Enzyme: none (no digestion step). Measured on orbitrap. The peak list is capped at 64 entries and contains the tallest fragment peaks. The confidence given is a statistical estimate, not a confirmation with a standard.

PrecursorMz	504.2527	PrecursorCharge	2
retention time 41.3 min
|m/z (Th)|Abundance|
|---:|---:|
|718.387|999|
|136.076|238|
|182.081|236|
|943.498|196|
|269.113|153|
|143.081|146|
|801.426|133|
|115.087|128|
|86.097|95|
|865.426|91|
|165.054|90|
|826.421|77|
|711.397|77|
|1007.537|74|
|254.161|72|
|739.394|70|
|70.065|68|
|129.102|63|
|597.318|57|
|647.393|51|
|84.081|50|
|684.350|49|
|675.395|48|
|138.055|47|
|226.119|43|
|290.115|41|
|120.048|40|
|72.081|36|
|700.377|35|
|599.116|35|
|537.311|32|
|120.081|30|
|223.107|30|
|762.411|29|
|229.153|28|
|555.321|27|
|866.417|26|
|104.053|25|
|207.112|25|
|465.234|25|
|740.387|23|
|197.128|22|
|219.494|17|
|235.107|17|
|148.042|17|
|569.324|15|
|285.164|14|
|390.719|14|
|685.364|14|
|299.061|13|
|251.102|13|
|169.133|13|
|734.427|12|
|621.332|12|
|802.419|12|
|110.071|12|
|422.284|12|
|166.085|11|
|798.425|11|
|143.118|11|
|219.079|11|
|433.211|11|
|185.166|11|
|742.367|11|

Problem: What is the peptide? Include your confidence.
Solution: AAM(+15.99)PRPVSY
Probability: 99%

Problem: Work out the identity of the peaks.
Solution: 70.065 immonium P, 72.081 immonium V, 104.053 immonium M, 115.087 a_2, 136.076 immonium Y, 143.081 b_2, 169.133 int(PV-CO), 182.081 y_1, 197.128 int(PV), 219.079 int(AM(+15.99)), 226.119 b_3-CH4SO, 251.102 y_2-H2O, 254.161 int(PR), 269.113 y_2, 290.115 b_3, 433.211 y_7²⁺, 465.234 y_4, 537.311 int(PRPVS), 621.332 y_5, 675.395 b_7-CH4SO, 700.377 y_6-H2O, 711.397 a_7, 718.387 y_6, 739.394 b_7, 798.425 a_8, 801.426 y_7-CH4SO, 826.421 b_8, 865.426 y_7